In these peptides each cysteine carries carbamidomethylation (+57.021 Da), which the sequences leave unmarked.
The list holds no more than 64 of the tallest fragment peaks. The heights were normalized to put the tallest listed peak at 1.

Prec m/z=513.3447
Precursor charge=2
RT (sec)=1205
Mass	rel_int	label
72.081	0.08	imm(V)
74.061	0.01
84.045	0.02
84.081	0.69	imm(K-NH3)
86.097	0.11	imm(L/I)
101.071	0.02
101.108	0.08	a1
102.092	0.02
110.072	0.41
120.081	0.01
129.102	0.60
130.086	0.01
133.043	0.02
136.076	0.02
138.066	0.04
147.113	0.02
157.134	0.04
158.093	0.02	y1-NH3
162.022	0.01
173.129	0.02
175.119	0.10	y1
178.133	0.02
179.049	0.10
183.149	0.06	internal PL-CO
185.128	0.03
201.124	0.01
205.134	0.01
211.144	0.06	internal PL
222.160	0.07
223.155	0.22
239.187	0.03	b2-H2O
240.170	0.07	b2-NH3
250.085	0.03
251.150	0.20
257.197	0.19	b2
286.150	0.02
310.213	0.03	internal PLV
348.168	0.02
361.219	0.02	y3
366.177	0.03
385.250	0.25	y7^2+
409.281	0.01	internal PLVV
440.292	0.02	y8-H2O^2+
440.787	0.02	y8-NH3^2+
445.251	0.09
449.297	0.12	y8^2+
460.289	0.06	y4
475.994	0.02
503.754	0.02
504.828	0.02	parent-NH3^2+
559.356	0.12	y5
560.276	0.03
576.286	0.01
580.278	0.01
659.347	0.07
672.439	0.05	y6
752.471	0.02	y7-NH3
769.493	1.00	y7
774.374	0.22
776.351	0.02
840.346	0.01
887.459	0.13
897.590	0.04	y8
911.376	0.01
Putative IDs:
  KKPLVVVSR - 0.99
Chemical formula: C47H88N14O11 | Calculated monoisotopic mass: 1024.6757 Da | Mass error: -0.8 ppm | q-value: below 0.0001 | Protein match: D-glycerate dehydrogenase (EHO51_13890, A0A3G8M9F1) | Residues: 4-12 | Observed mass: 1024.675 Da

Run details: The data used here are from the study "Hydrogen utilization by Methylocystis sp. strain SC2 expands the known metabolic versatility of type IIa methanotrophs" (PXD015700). Derived from Methylocystis hydrogenophila. Experimental condition: strain: SC2; material: cells. Digestion protease: trypsin. Spectrometer: Q Exactive.